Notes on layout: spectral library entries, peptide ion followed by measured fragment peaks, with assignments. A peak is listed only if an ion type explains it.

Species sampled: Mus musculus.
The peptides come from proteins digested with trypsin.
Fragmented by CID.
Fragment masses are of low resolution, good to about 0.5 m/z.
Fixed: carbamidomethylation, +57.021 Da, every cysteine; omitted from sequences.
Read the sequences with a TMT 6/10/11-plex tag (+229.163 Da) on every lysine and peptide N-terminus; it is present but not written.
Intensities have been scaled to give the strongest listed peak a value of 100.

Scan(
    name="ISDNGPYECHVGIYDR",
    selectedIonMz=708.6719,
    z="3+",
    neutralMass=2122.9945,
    peak_mz=[290.2, 343.4, 430.3, 436.2, 453.3, 510.4, 544.4, 545.4, 553.4, 623.3, 624.2, 656.2, 659.3, 699.4, 701.7, 702.8, 716.5, 722.3, 723.4, 733.3, 751.5, 779.8, 790.4, 836.9, 859.4, 891.4, 918.0, 966.4, 975.5, 1019.4, 1105.6, 1148.6, 1265.6, 1266.6],
    y=[5, 5, 14, 5, 29, 32, 8, 49, 6, 100, 21, 19, 17, 9, 33, 75, 35, 56, 8, 17, 80, 21, 64, 16, 29, 13, 7, 6, 71, 30, 26, 7, 18, 5],
    annotation=["y2", "b1", "b2", "y3-NH3", "y3", "y8^2+", "b8-H2O^2+", "b3", "b8^2+", "y5", "y5 iso1", "y10^2+", "b4", "b5-NH3", "b10^2+", "prec-H2O^3+", "b5", "y6", "y6 iso1", "y12^2+", "b11^2+", "b12^2+", "y13^2+", "b13^2+", "y7", "y15^2+", "b14^2+", "b15-H2O^2+", "b15^2+", "y8", "b8", "y9", "b9", "b9 iso1"]
)
Match confidence: 0.99